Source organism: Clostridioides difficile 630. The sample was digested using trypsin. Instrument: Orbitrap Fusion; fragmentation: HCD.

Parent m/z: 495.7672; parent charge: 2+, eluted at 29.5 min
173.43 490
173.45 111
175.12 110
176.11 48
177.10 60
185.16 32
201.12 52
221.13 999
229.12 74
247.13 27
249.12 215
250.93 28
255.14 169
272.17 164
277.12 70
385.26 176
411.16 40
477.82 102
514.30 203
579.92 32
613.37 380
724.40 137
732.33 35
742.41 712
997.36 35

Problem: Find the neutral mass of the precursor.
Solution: (m/z − 1.00728) × 2 = 989.520 Da.

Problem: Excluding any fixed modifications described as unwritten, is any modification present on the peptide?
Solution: The answer is no.

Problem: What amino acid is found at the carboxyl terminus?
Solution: Arginine (R).

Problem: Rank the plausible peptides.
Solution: TFEVELPR, near certain, 99%

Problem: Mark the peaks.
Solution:
175.12 y1
201.12 internal EV-28
221.13 a2
229.12 internal EV
249.12 b2
255.14 y2-17
272.17 y2
277.12 internal FE
385.26 y3
514.30 y4
613.37 y5
724.40 y6-18
742.41 y6

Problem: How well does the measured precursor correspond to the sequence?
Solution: By calculation the m/z is 495.7664, which means an error of +1.7 ppm.

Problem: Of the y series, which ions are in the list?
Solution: y1, y2, y3, y4, y5 and y6.

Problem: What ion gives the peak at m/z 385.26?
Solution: For m/z 385.26, the assignment is y3: the last 3 residues (LPR), charge 1+.

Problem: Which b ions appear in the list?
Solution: b2.